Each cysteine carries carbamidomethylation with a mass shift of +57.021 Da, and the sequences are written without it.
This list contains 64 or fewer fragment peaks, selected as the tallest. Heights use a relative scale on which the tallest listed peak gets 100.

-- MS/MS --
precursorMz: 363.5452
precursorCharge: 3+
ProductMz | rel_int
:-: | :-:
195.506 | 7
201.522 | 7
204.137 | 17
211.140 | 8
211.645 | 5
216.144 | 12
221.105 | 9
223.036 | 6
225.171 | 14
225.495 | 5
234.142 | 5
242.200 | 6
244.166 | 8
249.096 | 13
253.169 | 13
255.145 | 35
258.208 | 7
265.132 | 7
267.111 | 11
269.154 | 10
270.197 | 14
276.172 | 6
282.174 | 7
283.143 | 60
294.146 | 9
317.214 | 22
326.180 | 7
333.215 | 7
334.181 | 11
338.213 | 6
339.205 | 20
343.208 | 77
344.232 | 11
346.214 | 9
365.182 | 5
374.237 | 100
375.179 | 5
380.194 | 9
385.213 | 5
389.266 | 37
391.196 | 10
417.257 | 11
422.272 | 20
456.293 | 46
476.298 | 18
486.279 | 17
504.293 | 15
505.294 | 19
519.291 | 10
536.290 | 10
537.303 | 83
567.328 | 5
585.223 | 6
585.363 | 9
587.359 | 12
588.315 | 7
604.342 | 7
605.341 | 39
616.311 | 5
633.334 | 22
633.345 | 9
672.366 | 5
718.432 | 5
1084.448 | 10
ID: RLFSEIAPR (confident)
Formula: C49H81N15O13 | Matched intensity: 35% | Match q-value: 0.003 | Observed mass: 1087.614 Da | Residues whose order the peaks leave open: R1-F3, A7-R9
Ion assignments: 343.208 y(3), 456.293 y(4), 672.366 y(6), 417.257 b(3), 504.293 b(4), 633.334 b(5), 255.145 y(2)-NH3, 326.180 y(3)-NH3, 567.328 y(5)-H2O, 253.169 b(2)-NH3, 486.279 b(4)-H2O, 616.311 b(5)-NH3, 242.200 a(2), 389.266 a(3), 476.298 a(4), 605.341 a(5)

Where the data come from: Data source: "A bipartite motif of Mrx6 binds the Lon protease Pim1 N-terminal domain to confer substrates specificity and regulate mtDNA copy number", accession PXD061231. The sample under study is from Saccharomyces cerevisiae. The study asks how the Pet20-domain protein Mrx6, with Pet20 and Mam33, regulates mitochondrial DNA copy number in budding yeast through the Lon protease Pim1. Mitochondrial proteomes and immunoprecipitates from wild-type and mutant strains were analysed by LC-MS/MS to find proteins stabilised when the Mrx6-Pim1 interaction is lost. The sample: material: mitochondria. The peptides come from proteins digested with trypsin. These spectra were measured on impact II. Peaks come from MaxQuant's processed lists, in which most multiply charged fragments are given as 1+.